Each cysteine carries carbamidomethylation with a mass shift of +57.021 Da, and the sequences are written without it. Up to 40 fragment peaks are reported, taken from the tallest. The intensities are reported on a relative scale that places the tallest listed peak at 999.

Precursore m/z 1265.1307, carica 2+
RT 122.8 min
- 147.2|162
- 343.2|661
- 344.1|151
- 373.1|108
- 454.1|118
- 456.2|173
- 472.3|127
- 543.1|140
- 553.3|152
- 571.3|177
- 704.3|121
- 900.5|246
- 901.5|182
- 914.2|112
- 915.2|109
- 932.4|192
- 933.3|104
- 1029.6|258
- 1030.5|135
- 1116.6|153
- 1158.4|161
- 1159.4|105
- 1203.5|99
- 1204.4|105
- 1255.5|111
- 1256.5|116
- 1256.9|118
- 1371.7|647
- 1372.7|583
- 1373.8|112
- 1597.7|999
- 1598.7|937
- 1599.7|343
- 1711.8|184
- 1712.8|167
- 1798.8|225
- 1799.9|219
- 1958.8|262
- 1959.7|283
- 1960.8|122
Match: TEGIAVCSNPEPASSEPVTFIPVK, probability 0.99
Mods: only the fixed ones | Matched intensity: 85% | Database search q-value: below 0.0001 | Neutral mass: 2528.247 Da | Residues whose order the peaks leave open: T1-A5, P10-E11, S15-E16, P17-V18, T19-F20, P22-V23
Labelled peaks: 147.2 y1, 343.2 y3, 373.1 a4, 454.1 b5-H2O, 456.2 y4, 472.3 b5, 543.1 a6, 553.3 b6-H2O, 571.3 b6, 704.3 y6, 900.5 y8, 901.5 y8 13C, 932.4 b9, 933.3 b9 13C, 1029.6 y9 or y19 2+, 1116.6 y10, 1158.4 b11, 1159.4 b11 13C, 1203.5 y11, 1255.5 b12, 1371.7 y13, 1372.7 y13 13C, 1597.7 y15, 1598.7 y15 13C, 1711.8 y16, 1712.8 y16 13C, 1798.8 y17, 1799.9 y17 13C, 1958.8 y18, 1959.7 y18 13C

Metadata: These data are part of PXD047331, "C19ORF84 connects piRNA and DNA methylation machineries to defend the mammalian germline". Material from Mus musculus was analysed. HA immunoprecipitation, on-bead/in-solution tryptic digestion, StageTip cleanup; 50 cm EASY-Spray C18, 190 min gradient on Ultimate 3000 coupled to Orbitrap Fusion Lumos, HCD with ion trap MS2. The proteins underwent trypsin digestion. The peptide ions were fragmented by HCD; the mass spectrometer was Orbitrap Fusion Lumos. Fragment masses are of low resolution, good to about 0.5 m/z.